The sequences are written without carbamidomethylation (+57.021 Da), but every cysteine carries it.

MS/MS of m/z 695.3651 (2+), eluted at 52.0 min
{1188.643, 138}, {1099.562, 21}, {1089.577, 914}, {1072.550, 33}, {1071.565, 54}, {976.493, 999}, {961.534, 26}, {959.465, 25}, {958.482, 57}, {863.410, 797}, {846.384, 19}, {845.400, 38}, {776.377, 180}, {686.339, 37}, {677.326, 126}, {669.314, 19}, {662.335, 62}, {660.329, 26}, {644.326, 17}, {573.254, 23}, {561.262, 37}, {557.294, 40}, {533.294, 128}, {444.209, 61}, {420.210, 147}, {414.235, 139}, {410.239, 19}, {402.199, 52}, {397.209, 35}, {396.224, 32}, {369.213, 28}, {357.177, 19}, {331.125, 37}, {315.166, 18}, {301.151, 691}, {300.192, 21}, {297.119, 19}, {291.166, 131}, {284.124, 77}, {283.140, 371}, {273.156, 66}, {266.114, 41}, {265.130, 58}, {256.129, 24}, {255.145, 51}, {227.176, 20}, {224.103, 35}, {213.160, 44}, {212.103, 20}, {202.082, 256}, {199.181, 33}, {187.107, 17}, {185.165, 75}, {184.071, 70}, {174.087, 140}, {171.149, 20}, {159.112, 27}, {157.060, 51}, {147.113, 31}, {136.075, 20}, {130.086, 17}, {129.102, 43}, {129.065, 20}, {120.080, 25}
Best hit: NSVILSNELEGSK
Match probability: 99%
Other candidates: none found
PTMs: none | Molecular formula: C58H100N16O23 | Precursor error: +0.7 ppm | Intensity explained: 89% | Bond coverage: 10 of 12 | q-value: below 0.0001 | Source protein: MAR-binding filament-like protein 1-1 (KIW84_074473, A0A9D4ZZZ5) | Position in protein: 703-715 | Taxon: Pisum sativum | Measured neutral mass: 1388.716 Da
Ions assigned:
{1188.643, 138} = y11, {1099.562, 21} = b10, {1089.577, 914} = y10, {1072.550, 33} = y10-NH3, {1071.565, 54} = y10-H2O, {976.493, 999} = y9, {961.534, 26} = unknown, {959.465, 25} = y9-NH3, {958.482, 57} = y9-H2O, {863.410, 797} = y8, {846.384, 19} = y8-NH3, {845.400, 38} = y8-H2O, {776.377, 180} = y7, {686.339, 37} = unknown, {677.326, 126} = unknown, {669.314, 19} = unknown, {662.335, 62} = y6, {660.329, 26} = unknown, {644.326, 17} = y6-H2O, {573.254, 23} = unknown, {561.262, 37} = unknown, {557.294, 40} = unknown, {533.294, 128} = y5, {444.209, 61} = internal LSNE, {420.210, 147} = y4, {414.235, 139} = b4, {410.239, 19} = unknown, {402.199, 52} = y4-H2O, {397.209, 35} = b4-NH3, {396.224, 32} = b4-H2O, {369.213, 28} = unknown, {357.177, 19} = internal NEL, {331.125, 37} = internal SNE, {315.166, 18} = internal LSN, {301.151, 691} = b3, {300.192, 21} = internal SVI, {297.119, 19} = unknown, {291.166, 131} = y3, {284.124, 77} = b3-NH3, {283.140, 371} = b3-H2O, {273.156, 66} = a3, {266.114, 41} = unknown, {265.130, 58} = unknown, {256.129, 24} = unknown, {255.145, 51} = unknown, {227.176, 20} = internal IL, {224.103, 35} = unknown, {213.160, 44} = internal VI, {212.103, 20} = unknown, {202.082, 256} = b2, {199.181, 33} = internal IL-CO, {187.107, 17} = internal SV, {185.165, 75} = internal VI-CO, {184.071, 70} = b2-H2O, {174.087, 140} = a2, {171.149, 20} = unknown, {159.112, 27} = internal SV-CO, {157.060, 51} = unknown, {147.113, 31} = y1, {136.075, 20} = unknown, {130.086, 17} = y1-NH3, {129.102, 43} = y1-H2O, {129.065, 20} = unknown, {120.080, 25} = unknown

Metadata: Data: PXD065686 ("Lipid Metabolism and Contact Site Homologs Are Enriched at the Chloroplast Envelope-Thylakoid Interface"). Species sampled: Lathyrus oleraceus. The study asks how lipids move from the chloroplast envelope to the thylakoid membrane, testing for direct membrane contacts. Pea chloroplast membranes were split into inner envelope and thylakoid fractions and then separated on continuous sucrose gradients. Serial gradient fractions were profiled by proteomics to find proteins enriched in an intermediate-density membrane population. The digesting enzyme was trypsin. Spectra from Orbitrap Eclipse.